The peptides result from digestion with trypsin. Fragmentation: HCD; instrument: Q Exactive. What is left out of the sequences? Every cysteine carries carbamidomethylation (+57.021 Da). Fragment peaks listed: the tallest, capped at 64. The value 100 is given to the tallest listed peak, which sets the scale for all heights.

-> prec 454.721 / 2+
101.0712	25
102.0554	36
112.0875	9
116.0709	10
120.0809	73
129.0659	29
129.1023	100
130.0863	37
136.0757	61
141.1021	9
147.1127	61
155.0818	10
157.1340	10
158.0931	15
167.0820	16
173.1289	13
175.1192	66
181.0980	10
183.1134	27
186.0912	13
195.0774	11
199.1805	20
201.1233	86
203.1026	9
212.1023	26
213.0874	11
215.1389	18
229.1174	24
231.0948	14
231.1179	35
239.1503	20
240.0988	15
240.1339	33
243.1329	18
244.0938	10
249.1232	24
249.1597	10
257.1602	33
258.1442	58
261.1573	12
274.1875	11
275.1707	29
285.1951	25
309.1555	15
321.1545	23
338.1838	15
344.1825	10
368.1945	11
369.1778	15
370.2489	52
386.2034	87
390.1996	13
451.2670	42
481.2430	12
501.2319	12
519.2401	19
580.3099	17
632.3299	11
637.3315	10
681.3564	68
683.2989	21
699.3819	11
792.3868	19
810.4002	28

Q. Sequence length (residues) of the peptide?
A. A total of 7 residues.

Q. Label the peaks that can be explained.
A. y1 +K (147.1127), y2 +Q (275.1707), y5 +LED (632.3299), b3 +EFL (390.1996), b4 +E (519.2401), y1-H2O (129.1023), y1-NH3 (130.0863), y2-H2O (257.1602), y2-NH3 (258.1442), b4-H2O (501.2319), a1 (102.0554), a2 (249.1232), imm(Q) (101.0712), imm(F) (120.0809)

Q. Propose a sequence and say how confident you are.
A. EFLEDQK
Match probability: 98%

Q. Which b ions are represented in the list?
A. b3 and b4.